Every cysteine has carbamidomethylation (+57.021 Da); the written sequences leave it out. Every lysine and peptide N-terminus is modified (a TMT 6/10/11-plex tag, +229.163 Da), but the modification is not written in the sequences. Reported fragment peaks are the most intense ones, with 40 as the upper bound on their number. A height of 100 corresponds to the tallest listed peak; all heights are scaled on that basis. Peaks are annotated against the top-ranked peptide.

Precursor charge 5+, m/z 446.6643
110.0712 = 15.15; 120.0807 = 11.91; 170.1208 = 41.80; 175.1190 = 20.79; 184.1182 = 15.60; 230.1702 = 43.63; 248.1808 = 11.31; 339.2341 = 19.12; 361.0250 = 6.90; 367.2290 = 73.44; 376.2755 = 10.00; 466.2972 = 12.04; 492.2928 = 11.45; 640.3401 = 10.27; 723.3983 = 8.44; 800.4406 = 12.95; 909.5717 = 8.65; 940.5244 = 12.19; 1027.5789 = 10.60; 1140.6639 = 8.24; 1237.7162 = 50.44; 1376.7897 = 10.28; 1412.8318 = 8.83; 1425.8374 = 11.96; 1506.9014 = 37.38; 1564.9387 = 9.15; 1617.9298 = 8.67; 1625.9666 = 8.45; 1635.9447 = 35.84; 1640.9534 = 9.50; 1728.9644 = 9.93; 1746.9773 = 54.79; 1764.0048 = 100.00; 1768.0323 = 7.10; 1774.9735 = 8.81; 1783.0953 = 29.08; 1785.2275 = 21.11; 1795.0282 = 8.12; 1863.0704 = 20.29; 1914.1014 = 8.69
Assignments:
1764.00,y15
367.23,b1
1746.98,y15-NH3
1237.72,y11
230.17,whole tag
1506.90,y13
1635.94,y14
175.12,y1
1863.07,y16
339.23,a1
184.12,b1 2+
110.07,immonium H
800.44,y7
466.30,b2
120.08,immonium F
492.29,y4
1027.58,y9
1376.79,y12-NH3
1640.95,b12
1412.83,b10-NH3
1617.93,y14-H2O
723.40,b4
1140.66,y10
1795.03,b14
Peptide: HVQELRPIARPNPGFLR 99%
Modifications: only the fixed ones | Elemental formula: C98[13C]4H166N31[15N]O24 | Monoisotopic mass: 2228.2857 Da | Error: -0.3 ppm | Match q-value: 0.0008 | Protein: Protein phosphatase Slingshot homolog 3 (SSH3, Q8TE77) | Organism: Homo sapiens | Neutral mass: 2228.285 Da

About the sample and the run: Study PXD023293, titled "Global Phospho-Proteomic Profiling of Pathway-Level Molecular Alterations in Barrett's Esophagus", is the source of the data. Sample from Homo sapiens. Conditions of this sample: material: esophageal biopsy; multiplexed: Barrett's esophagus, paired adjacent normal and non-Barrett's control biopsies. The digest was prepared with trypsin. Acquisition instrument: Q Exactive HF-X. Charge deconvolution was applied to those fragments whose charge was readable.